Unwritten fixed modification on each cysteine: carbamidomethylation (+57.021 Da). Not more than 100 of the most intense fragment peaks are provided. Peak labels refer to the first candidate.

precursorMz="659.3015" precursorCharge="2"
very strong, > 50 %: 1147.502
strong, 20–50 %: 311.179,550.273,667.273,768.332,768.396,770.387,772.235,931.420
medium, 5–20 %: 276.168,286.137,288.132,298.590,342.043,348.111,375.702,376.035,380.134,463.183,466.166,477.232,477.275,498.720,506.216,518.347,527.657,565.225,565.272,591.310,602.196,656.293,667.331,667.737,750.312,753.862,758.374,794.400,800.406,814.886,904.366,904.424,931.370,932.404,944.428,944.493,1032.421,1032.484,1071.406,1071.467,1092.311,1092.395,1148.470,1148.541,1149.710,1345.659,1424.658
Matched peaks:
- 286.137: b3
- 550.273: b5
- 565.225: y9-H2O²⁺
- 667.331: y5
- 750.312: y6-H2O
- 768.332: y6
- 931.420: y7
- 1032.484: y8
- 1147.502: y9
Peptide call: AVDTYTSEFER, confident, 99%
Elemental formula: C57H84N14O22 | Monoisotopic mass: 1316.5885 Da | Mass error: -0.0 ppm | Share of listed intensity explained: 28% | Protein's organism: Corchorus olitorius | Observed mass: 1316.588 Da | Order taken from the database: A1-V2, S7-R11

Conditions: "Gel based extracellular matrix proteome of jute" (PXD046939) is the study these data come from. Material from Corchorus olitorius was analysed. Conditions of this sample: strain: O-4; material: seedling. Protease for the digest: trypsin. Data were collected on TripleTOF 6600.